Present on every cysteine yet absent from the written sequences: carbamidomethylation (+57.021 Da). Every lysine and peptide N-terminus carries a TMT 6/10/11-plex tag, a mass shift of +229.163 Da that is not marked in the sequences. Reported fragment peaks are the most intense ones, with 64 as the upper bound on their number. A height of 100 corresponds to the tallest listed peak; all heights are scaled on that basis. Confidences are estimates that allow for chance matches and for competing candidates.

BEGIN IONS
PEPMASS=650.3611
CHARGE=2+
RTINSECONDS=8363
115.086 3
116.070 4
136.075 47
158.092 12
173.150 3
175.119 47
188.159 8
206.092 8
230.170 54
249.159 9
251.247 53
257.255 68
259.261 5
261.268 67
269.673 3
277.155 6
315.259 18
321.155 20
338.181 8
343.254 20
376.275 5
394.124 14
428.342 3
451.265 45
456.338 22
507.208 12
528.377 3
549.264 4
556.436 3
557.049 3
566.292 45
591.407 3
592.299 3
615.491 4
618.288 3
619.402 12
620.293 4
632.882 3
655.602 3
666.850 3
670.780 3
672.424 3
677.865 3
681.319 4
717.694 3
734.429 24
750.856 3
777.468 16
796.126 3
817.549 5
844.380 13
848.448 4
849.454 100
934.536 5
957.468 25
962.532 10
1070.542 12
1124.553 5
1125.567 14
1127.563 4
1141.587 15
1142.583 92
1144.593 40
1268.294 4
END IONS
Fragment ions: 175.119 -> y1 +R | 338.181 -> y2 +Y | 451.265 -> y3 +I | 566.292 -> y4 +D | 681.319 -> y5 +D | 844.380 -> y6 +Y | 957.468 -> y7 +L | 343.254 -> b1 +L | 456.338 -> b2 +L | 619.402 -> b3 +Y | 734.429 -> b4 +D | 849.454 -> b5 +D | 962.532 -> b6 +I | 158.092 -> y1-17 | 321.155 -> y2-17 | 549.264 -> y4-17 | 315.259 -> a1 | 428.342 -> a2 | 591.407 -> a3 | 249.159 -> int. LY-28 | 277.155 -> int. LY | 394.124 -> int. YDD | 507.208 -> int. LYDD | 136.075 -> Y immonium | 230.170 -> intact tag
Suggested sequence: LLYDDIYR
Match confidence: 0.99
Not ruled out: none
Mods: only the fixed ones
Intensity explained: 54%
Observed mass: 1298.708 Da

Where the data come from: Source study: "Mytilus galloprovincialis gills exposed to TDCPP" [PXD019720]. Organism: Mytilus galloprovincialis. The sample: run type: fraction series; material: gills; mixed conditions: control, solvent control (acetone) and TDCPP 10 µg/L at 7 and 28 days; extract: high pH reversed-phase peptide fraction; fraction: fraction 4. Cleavage enzyme: trypsin. Measured on LTQ Orbitrap Elite.